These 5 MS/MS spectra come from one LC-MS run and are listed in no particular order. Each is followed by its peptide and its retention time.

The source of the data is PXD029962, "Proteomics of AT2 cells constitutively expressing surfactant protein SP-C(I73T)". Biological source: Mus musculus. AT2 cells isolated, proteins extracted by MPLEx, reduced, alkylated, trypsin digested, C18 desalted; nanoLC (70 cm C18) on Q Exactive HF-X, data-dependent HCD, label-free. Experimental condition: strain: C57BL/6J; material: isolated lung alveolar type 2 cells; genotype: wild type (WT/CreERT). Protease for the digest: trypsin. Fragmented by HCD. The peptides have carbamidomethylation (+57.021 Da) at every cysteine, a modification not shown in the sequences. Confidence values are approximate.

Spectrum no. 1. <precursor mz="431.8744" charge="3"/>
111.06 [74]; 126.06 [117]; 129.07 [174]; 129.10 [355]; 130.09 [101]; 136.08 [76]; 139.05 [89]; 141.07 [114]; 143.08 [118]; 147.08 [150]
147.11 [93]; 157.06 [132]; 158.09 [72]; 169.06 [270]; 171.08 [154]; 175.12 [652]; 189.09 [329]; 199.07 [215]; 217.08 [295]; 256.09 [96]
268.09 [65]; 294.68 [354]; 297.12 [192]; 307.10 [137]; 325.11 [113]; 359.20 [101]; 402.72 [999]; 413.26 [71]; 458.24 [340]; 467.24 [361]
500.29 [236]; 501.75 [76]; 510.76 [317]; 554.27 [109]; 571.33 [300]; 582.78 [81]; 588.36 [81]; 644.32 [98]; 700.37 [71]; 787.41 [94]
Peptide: EGSSESEASVRR (firm)
What each peak is:
111.06 [74] ?; 126.06 [117] ?; 129.07 [174] ?; 129.10 [355] ?; 130.09 [101] ?; 136.08 [76] ?; 139.05 [89] ?; 141.07 [114] ?; 143.08 [118] ?; 147.08 [150] ?
147.11 [93] ?; 157.06 [132] ?; 158.09 [72] y1-NH3; 169.06 [270] b2-H2O; 171.08 [154] ?; 175.12 [652] y1; 189.09 [329] SE-CO internal; 199.07 [215] SE-H2O internal; 217.08 [295] SE internal; 256.09 [96] b3-H2O
268.09 [65] ?; 294.68 [354] y5²⁺; 297.12 [192] ?; 307.10 [137] ?; 325.11 [113] ?; 359.20 [101] y6²⁺; 402.72 [999] y7²⁺; 413.26 [71] y3-NH3; 458.24 [340] y8-H2O²⁺; 467.24 [361] y8²⁺
500.29 [236] y4-NH3; 501.75 [76] y9-H2O²⁺; 510.76 [317] y9²⁺; 554.27 [109] y10²⁺; 571.33 [300] y5-NH3; 582.78 [81] y11²⁺; 588.36 [81] y5; 644.32 [98] ?; 700.37 [71] y6-NH3; 787.41 [94] y7-NH3
tR = 8.8 min

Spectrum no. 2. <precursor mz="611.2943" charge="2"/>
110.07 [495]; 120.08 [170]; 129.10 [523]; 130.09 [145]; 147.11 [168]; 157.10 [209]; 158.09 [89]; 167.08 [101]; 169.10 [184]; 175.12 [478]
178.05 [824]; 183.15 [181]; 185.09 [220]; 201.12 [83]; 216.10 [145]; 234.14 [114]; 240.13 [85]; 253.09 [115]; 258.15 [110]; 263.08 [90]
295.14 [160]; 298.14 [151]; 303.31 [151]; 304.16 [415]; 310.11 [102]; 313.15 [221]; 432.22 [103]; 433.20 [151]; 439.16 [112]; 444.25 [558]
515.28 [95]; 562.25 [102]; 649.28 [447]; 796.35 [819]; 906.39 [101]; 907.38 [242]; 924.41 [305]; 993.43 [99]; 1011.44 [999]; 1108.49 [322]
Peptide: IPSQFSEEER (firm)
What each peak is:
110.07 [495] ?; 120.08 [170] immonium F; 129.10 [523] ?; 130.09 [145] ?; 147.11 [168] ?; 157.10 [209] PS-CO internal; 158.09 [89] y1-NH3; 167.08 [101] PS-H2O internal; 169.10 [184] ?; 175.12 [478] y1
178.05 [824] ?; 183.15 [181] a2; 185.09 [220] PS internal; 201.12 [83] ?; 216.10 [145] SQ internal; 234.14 [114] ?; 240.13 [85] ?; 253.09 [115] ?; 258.15 [110] ?; 263.08 [90] ?
295.14 [160] PSQ-H2O internal; 298.14 [151] ?; 303.31 [151] ?; 304.16 [415] y2; 310.11 [102] ?; 313.15 [221] PSQ internal; 432.22 [103] ?; 433.20 [151] y3; 439.16 [112] ?; 444.25 [558] ?
515.28 [95] ?; 562.25 [102] y4; 649.28 [447] y5; 796.35 [819] y6; 906.39 [101] y7-H2O; 907.38 [242] y7-NH3; 924.41 [305] y7; 993.43 [99] y8-H2O; 1011.44 [999] y8; 1108.49 [322] y9
tR = 35.3 min

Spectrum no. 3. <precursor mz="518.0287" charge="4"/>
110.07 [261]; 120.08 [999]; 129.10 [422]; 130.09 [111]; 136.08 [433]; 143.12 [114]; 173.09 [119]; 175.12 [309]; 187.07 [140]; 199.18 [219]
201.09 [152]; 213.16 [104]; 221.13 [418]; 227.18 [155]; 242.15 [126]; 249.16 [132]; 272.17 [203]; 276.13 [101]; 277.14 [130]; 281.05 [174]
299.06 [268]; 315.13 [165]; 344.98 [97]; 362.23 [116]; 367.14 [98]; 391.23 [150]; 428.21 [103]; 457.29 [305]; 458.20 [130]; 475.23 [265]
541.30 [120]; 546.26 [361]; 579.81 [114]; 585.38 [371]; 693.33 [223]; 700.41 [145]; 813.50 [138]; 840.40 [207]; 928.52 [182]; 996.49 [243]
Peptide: ILAENLGEATEDLDKGKPR (firm)
What each peak is:
110.07 [261] ?; 120.08 [999] ?; 129.10 [422] ?; 130.09 [111] ?; 136.08 [433] ?; 143.12 [114] ?; 173.09 [119] ?; 175.12 [309] y1; 187.07 [140] ?; 199.18 [219] a2
201.09 [152] ?; 213.16 [104] ?; 221.13 [418] ?; 227.18 [155] b2; 242.15 [126] ?; 249.16 [132] ?; 272.17 [203] y2; 276.13 [101] ?; 277.14 [130] ?; 281.05 [174] ?
299.06 [268] ?; 315.13 [165] AEN internal; 344.98 [97] ?; 362.23 [116] ?; 367.14 [98] ?; 391.23 [150] ?; 428.21 [103] LAEN internal; 457.29 [305] y4; 458.20 [130] ?; 475.23 [265] ?
541.30 [120] b5; 546.26 [361] ?; 579.81 [114] y10²⁺; 585.38 [371] y5; 693.33 [223] ?; 700.41 [145] y6; 813.50 [138] y7; 840.40 [207] ?; 928.52 [182] y8; 996.49 [243] ?
Looks chimeric with: TFDGHGVFFANGER (3+), giving y4 475.23, y5 546.26, y6 693.33, y7 840.40, y9 996.49
tR = 73.3 min

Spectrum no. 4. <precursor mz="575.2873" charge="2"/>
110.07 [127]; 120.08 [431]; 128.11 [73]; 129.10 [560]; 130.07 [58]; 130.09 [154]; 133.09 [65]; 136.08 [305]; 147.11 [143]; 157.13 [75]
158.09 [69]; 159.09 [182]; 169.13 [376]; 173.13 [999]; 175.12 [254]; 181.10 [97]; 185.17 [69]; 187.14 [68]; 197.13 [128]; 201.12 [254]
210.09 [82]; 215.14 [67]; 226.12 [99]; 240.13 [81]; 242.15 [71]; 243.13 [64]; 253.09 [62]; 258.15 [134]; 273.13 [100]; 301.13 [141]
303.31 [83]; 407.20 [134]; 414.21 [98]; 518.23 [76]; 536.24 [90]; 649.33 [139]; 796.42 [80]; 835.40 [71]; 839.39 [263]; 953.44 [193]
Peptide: SLNWLEMEK (firm)
What each peak is:
110.07 [127] ?; 120.08 [431] ?; 128.11 [73] ?; 129.10 [560] y1-H2O; 130.07 [58] ?; 130.09 [154] y1-NH3; 133.09 [65] ?; 136.08 [305] ?; 147.11 [143] y1; 157.13 [75] ?
158.09 [69] ?; 159.09 [182] immonium W; 169.13 [376] ?; 173.13 [999] a2; 175.12 [254] ?; 181.10 [97] ?; 185.17 [69] ?; 187.14 [68] ?; 197.13 [128] ?; 201.12 [254] b2
210.09 [82] ?; 215.14 [67] ?; 226.12 [99] ?; 240.13 [81] ?; 242.15 [71] ?; 243.13 [64] ?; 253.09 [62] ?; 258.15 [134] y2-H2O; 273.13 [100] ?; 301.13 [141] ?
303.31 [83] ?; 407.20 [134] y3; 414.21 [98] LNW internal; 518.23 [76] y4-H2O; 536.24 [90] y4; 649.33 [139] y5; 796.42 [80] ?; 835.40 [71] y6; 839.39 [263] ?; 953.44 [193] ?
tR = 101.9 min

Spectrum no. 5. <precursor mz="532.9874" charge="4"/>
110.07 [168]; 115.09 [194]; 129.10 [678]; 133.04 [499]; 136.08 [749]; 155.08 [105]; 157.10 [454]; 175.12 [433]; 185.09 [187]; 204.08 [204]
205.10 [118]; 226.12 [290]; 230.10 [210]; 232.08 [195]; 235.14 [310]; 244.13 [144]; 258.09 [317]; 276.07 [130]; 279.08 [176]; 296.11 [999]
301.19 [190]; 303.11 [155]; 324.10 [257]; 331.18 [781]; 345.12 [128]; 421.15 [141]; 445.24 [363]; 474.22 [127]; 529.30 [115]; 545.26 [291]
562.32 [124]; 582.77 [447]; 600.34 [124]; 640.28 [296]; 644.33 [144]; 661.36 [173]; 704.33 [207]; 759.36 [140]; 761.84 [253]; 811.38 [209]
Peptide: SPCYVDKDCDLDVACRR (firm)
What each peak is:
110.07 [168] ?; 115.09 [194] ?; 129.10 [678] ?; 133.04 [499] immonium C(cam); 136.08 [749] immonium Y; 155.08 [105] ?; 157.10 [454] a2; 175.12 [433] y1; 185.09 [187] b2; 204.08 [204] AC-CO internal
205.10 [118] ?; 226.12 [290] ?; 230.10 [210] PC-CO internal; 232.08 [195] AC internal; 235.14 [310] ?; 244.13 [144] DK internal; 258.09 [317] PC internal; 276.07 [130] DC internal; 279.08 [176] ?; 296.11 [999] CY-CO internal
301.19 [190] ?; 303.11 [155] ?; 324.10 [257] CY internal; 331.18 [781] y5²⁺; 345.12 [128] b3; 421.15 [141] PCY internal; 445.24 [363] y7²⁺; 474.22 [127] y3-NH3; 529.30 [115] ?; 545.26 [291] y4-NH3
562.32 [124] ?; 582.77 [447] y9²⁺; 600.34 [124] ?; 640.28 [296] y10²⁺; 644.33 [144] y5-NH3; 661.36 [173] y5; 704.33 [207] y11²⁺; 759.36 [140] y6-NH3; 761.84 [253] y12²⁺; 811.38 [209] y13²⁺
tR = 43.2 min